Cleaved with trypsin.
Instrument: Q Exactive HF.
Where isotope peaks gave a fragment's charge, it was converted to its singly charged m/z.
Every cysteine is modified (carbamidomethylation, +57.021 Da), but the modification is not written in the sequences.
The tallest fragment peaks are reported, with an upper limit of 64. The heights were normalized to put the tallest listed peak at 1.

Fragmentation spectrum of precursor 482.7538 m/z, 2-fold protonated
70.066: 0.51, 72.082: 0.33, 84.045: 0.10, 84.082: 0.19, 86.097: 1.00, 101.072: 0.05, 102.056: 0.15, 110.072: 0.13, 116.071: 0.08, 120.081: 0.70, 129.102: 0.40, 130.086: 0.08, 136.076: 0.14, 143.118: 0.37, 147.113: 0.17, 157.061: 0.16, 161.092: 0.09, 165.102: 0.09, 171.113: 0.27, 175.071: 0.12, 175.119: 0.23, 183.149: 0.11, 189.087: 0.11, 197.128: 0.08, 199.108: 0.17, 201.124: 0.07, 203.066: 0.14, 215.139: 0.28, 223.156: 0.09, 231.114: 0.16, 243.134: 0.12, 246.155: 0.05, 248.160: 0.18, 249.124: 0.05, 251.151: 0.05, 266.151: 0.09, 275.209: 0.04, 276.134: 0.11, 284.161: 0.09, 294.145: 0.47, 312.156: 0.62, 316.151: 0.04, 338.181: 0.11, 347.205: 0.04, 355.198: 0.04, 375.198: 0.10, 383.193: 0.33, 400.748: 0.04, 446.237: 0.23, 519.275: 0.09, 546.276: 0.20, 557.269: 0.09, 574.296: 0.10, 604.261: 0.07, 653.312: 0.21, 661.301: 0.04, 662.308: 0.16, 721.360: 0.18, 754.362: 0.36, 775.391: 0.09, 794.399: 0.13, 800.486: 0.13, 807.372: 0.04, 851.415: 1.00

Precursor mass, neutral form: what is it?
Applying (m/z − 1.00728) × 2 yields 963.493 Da.

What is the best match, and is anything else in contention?
IPTFEETK
Probability: 99%

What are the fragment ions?
y7 851.415 | imm L/I 86.097 | imm F 120.081 | imm P 70.066 | y1-H2O 129.102 | y6 754.362 | y5 653.312 | imm K-NH3 84.082 | y2 248.160 | y1 147.113 | imm E 102.056 | a2 183.149 | imm E-H2O 84.045 | y1-NH3 130.086 | internal PTFEE 604.261

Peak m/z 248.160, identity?
m/z 248.160 is y2: the last 2 residues (TK), charge 1+.

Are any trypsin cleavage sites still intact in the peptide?
No.